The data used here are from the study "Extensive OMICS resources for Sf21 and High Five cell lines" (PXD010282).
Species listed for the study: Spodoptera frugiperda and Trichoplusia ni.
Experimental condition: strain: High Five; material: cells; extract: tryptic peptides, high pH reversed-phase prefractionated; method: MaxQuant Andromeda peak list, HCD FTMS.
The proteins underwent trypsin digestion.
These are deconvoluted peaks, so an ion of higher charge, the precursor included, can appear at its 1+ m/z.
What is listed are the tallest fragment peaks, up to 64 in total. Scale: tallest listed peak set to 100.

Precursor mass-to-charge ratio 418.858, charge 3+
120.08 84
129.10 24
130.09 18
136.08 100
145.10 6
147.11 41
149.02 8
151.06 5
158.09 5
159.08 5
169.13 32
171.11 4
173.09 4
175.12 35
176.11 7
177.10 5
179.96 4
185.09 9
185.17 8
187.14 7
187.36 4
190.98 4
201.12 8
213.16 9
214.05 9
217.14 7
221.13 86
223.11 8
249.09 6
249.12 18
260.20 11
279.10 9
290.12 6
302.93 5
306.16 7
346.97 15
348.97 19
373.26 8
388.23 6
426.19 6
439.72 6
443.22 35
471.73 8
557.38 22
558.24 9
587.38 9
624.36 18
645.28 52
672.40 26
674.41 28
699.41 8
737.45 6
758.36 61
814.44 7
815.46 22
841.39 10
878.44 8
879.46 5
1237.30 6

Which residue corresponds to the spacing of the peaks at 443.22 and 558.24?
Taking the difference yields 115.02, in agreement with aspartate (D), residue mass 115.03.

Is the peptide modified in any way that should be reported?
Yes; oxidation on M4.

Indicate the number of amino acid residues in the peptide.
A total of 10 residues.

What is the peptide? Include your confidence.
TFTM(ox)LSDHMR
Certainty: very high, 99%

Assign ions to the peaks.
y1+ at 175.12, y2+ at 306.16, y3+ at 443.22, y4+ at 558.24, y5+ at 645.28, y6+ at 758.36, b2+ at 249.12, y1-NH3+ at 158.09, y3-NH3+ at 426.19, y7-CH4SO+ at 841.39, a2+ at 221.13, imm. F at 120.08

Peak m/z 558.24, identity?
m/z 558.24 is due to y4+, that is, the last 4 residues (DHMR), charge 1+.

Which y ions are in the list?
y1, y2, y3, y4, y5 and y6.